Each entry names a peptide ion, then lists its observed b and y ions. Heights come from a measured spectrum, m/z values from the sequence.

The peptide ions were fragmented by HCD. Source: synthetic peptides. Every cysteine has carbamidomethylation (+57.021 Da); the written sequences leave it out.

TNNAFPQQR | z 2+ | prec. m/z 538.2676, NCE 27
* 175.119 (rel. 0.060) = y(1)
* 216.098 (rel. 0.250) = b(2)
* 264.648 (rel. 0.020) = y(4)²⁺
* 303.178 (rel. 0.040) = y(2)
* 330.141 (rel. 0.130) = b(3)
* 338.182 (rel. 0.010) = y(5)²⁺
* 401.178 (rel. 0.200) = b(4)
* 430.722 (rel. 0.020) = y(7)²⁺
* 431.236 (rel. 0.030) = y(3)
* 487.744 (rel. 0.020) = y(8)²⁺
* 528.289 (rel. 1.000) = y(4)
* 548.246 (rel. 0.060) = b(5)
* 675.357 (rel. 0.500) = y(5)
* 746.394 (rel. 0.220) = y(6)
* 860.437 (rel. 0.360) = y(7)

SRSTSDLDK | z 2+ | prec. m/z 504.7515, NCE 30
* 147.113 (rel. 0.410) = y(1)
* 262.140 (rel. 0.330) = y(2)
* 317.643 (rel. 0.010) = b(6)²⁺
* 374.185 (rel. 0.010) = b(7)²⁺
* 375.224 (rel. 0.300) = y(3)
* 490.251 (rel. 0.020) = y(4)
* 519.252 (rel. 0.040) = b(5)
* 577.283 (rel. 0.020) = y(5)
* 634.279 (rel. 1.000) = b(6)
* 678.330 (rel. 0.040) = y(6)
* 747.363 (rel. 0.300) = b(7)
* 765.362 (rel. 0.110) = y(7)
* 862.390 (rel. 0.700) = b(8)

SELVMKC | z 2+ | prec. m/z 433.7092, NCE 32
* 179.048 (rel. 0.200) = y(1)
* 217.082 (rel. 1.000) = b(2)
* 307.143 (rel. 0.840) = y(2)
* 330.166 (rel. 0.160) = b(3)
* 438.184 (rel. 0.680) = y(3)
* 537.252 (rel. 0.350) = y(4)
* 650.336 (rel. 0.340) = y(5)
* 779.379 (rel. 0.010) = y(6)

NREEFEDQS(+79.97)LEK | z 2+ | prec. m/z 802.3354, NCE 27
* 147.113 (rel. 0.350) = y(1)
* 271.151 (rel. 0.100) = b(2)
* 276.155 (rel. 0.310) = y(2)
* 389.239 (rel. 0.130) = y(3)
* 529.237 (rel. 0.230) = b(4)
* 556.238 (rel. 0.080) = y(4)
* 667.263 (rel. 0.080) = y(10)²⁺
* 676.305 (rel. 0.160) = b(5)
* 684.296 (rel. 0.120) = y(5)
* 805.348 (rel. 0.340) = b(6)
* 920.374 (rel. 1.000) = b(7)
* 1048.433 (rel. 0.220) = b(8)
* 1075.434 (rel. 0.110) = y(8)
* 1457.558 (rel. 0.240) = b(11)

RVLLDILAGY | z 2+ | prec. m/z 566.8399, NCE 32
* 182.081 (rel. 0.640) = y(1)
* 239.103 (rel. 0.540) = y(2)
* 299.190 (rel. 0.010) = b(5)²⁺
* 310.140 (rel. 0.090) = y(3)
* 355.732 (rel. 0.030) = b(6)²⁺
* 369.261 (rel. 0.020) = b(3)
* 412.274 (rel. 0.050) = b(7)²⁺
* 447.792 (rel. 0.020) = b(8)²⁺
* 482.345 (rel. 0.030) = b(4)
* 597.372 (rel. 0.610) = b(5)
* 710.456 (rel. 1.000) = b(6)
* 823.540 (rel. 0.620) = b(7)
* 894.577 (rel. 0.510) = b(8)
* 951.599 (rel. 0.350) = b(9)

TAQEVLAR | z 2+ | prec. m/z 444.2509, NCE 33
* 173.092 (rel. 0.370) = b(2)
* 175.119 (rel. 0.360) = y(1)
* 229.658 (rel. 0.020) = y(4)²⁺
* 246.156 (rel. 0.310) = y(2)
* 301.151 (rel. 0.060) = b(3)
* 358.208 (rel. 0.020) = y(6)²⁺
* 359.240 (rel. 0.460) = y(3)
* 430.193 (rel. 0.040) = b(4)
* 458.309 (rel. 0.640) = y(4)
* 587.351 (rel. 0.950) = y(5)
* 715.410 (rel. 1.000) = y(6)
* 786.447 (rel. 0.150) = y(7)

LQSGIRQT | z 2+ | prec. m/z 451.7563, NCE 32
* 242.150 (rel. 0.160) = b(2)
* 386.203 (rel. 0.150) = b(4)
* 404.225 (rel. 0.040) = y(3)
* 517.309 (rel. 0.030) = y(4)
* 574.331 (rel. 0.150) = y(5)
* 661.363 (rel. 1.000) = y(6)
* 789.421 (rel. 0.120) = y(7)

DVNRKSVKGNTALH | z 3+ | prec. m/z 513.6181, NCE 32
* 156.077 (rel. 1.000) = y(1)
* 215.103 (rel. 0.030) = b(2)
* 269.161 (rel. 0.090) = y(2)
* 340.198 (rel. 0.020) = y(3)
* 350.690 (rel. 0.030) = b(6)²⁺
* 370.706 (rel. 0.100) = y(7)²⁺
* 400.225 (rel. 0.030) = b(7)²⁺
* 420.240 (rel. 0.020) = y(8)²⁺
* 441.246 (rel. 0.030) = y(4)
* 464.272 (rel. 0.240) = b(8)²⁺
* 485.247 (rel. 0.030) = b(4)
* 492.783 (rel. 0.040) = b(9)²⁺
* 549.804 (rel. 0.030) = b(10)²⁺
* 555.289 (rel. 0.040) = y(5)
* 600.328 (rel. 0.030) = b(11)²⁺
* 612.310 (rel. 0.260) = y(6)
* 635.847 (rel. 0.310) = b(12)²⁺
* 662.876 (rel. 0.080) = y(12)²⁺
* 692.389 (rel. 0.570) = b(13)²⁺
* 700.374 (rel. 0.050) = b(6)
* 740.405 (rel. 0.060) = y(7)
* 799.442 (rel. 0.160) = b(7)
* 927.537 (rel. 0.030) = b(8)

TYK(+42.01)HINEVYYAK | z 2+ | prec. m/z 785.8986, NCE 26
* 147.113 (rel. 0.070) = y(1)
* 218.150 (rel. 0.210) = y(2)
* 381.213 (rel. 0.210) = y(3)
* 435.224 (rel. 0.240) = b(3)
* 544.277 (rel. 0.200) = y(4)
* 568.790 (rel. 0.200) = y(9)²⁺
* 572.283 (rel. 0.150) = b(4)
* 595.796 (rel. 0.050) = b(9)²⁺
* 643.345 (rel. 0.040) = y(5)
* 653.843 (rel. 1.000) = y(10)²⁺
* 685.367 (rel. 0.180) = b(5)
* 735.375 (rel. 0.120) = y(11)²⁺
* 886.430 (rel. 0.280) = y(7)
* 928.452 (rel. 0.060) = b(7)
* 999.515 (rel. 0.310) = y(8)
* 1027.521 (rel. 0.240) = b(8)
* 1136.573 (rel. 0.650) = y(9)
* 1190.584 (rel. 0.290) = b(9)
* 1306.679 (rel. 0.130) = y(10)
* 1353.647 (rel. 0.120) = b(10)
* 1424.684 (rel. 0.130) = b(11)

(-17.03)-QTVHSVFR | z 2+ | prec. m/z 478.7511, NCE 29
* 175.119 (rel. 0.130) = y(1)
* 213.087 (rel. 0.010) = b(2)
* 322.187 (rel. 0.160) = y(2)
* 323.177 (rel. 0.870) = y(5)²⁺
* 372.711 (rel. 0.110) = y(6)²⁺
* 421.256 (rel. 0.080) = y(3)
* 423.235 (rel. 0.010) = y(7)²⁺
* 449.214 (rel. 0.310) = b(4)
* 508.288 (rel. 1.000) = y(4)
* 536.246 (rel. 0.110) = b(5)
* 635.315 (rel. 0.060) = b(6)
* 645.347 (rel. 0.260) = y(5)
* 744.415 (rel. 0.020) = y(6)
* 782.383 (rel. 0.030) = b(7)

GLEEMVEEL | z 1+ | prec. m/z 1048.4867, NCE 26
* 300.155 (rel. 0.100) = b(3)
* 429.198 (rel. 0.460) = b(4)
* 560.238 (rel. 1.000) = b(5)
* 659.307 (rel. 1.000) = b(6)
* 788.349 (rel. 0.740) = b(7)
* 917.392 (rel. 0.620) = b(8)

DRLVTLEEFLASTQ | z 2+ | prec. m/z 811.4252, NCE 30
* 147.076 (rel. 1.000) = y(1)
* 248.124 (rel. 0.840) = y(2)
* 272.135 (rel. 0.020) = b(2)
* 335.156 (rel. 0.250) = y(3)
* 385.219 (rel. 0.020) = b(3)
* 406.193 (rel. 0.120) = y(4)
* 414.235 (rel. 0.050) = b(7)²⁺
* 478.756 (rel. 0.230) = b(8)²⁺
* 484.288 (rel. 0.190) = b(4)
* 519.277 (rel. 0.080) = y(5)
* 552.290 (rel. 0.210) = b(9)²⁺
* 585.336 (rel. 0.070) = b(5)
* 608.832 (rel. 0.080) = b(10)²⁺
* 644.351 (rel. 0.030) = b(11)²⁺
* 666.346 (rel. 0.030) = y(6)
* 687.867 (rel. 0.020) = b(12)²⁺
* 698.420 (rel. 0.160) = b(6)
* 827.462 (rel. 0.220) = b(7)
* 956.505 (rel. 0.640) = b(8)
* 1103.573 (rel. 0.700) = b(9)
* 1216.657 (rel. 0.520) = b(10)
* 1287.694 (rel. 0.750) = b(11)
* 1374.726 (rel. 0.310) = b(12)
* 1475.774 (rel. 0.110) = b(13)